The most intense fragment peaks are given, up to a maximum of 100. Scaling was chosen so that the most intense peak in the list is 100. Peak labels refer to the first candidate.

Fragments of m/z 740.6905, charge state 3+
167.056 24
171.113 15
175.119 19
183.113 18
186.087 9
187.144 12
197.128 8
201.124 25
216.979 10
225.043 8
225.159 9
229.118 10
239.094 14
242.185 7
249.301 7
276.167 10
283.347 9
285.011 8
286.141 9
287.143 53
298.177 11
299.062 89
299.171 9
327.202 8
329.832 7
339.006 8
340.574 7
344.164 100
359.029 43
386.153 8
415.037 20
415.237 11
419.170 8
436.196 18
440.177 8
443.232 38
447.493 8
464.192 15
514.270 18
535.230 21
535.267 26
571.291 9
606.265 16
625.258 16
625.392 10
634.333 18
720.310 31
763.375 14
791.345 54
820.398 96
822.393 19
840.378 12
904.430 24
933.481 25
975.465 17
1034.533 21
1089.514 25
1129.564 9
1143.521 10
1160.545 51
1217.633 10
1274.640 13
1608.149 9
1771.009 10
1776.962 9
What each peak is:
m/z 175.119: y1
m/z 464.192: y3
m/z 535.230: y4
m/z 606.265: y5
m/z 720.310: y6
m/z 791.345: y7
m/z 904.430: y8
m/z 975.465: y9
m/z 1089.514: y10
m/z 1160.545: y11
m/z 287.143: b2
m/z 344.164: b3
m/z 443.232: b4
m/z 514.270: b5
m/z 571.291: b6
m/z 1143.521: y11-NH3
m/z 415.237: a4
m/z 299.171: internal IAN
Peptide: [Acetyl]-MLGVAGMTGSIANALANAAC[Carbamidomethyl]ER - very strong
Mods: acetylation on the N-terminus and carbamidomethylation on C20; Monoisotopic mass: 2219.0497 Da; Precursor mass error: -0.0 ppm; Matched intensity: 40%; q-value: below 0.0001; Protein: LIM domain-containing protein (lims1, A0A8P4KGQ2); Residues: 1-22; Order not shown by the fragments: M1-L2, M7-I11, C20-E21

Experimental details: Sampled organism(s): Dicentrarchus labrax. Experimental condition: material: liver; time: 85 days of feeding. The digest was prepared with trypsin. Run on Q Exactive.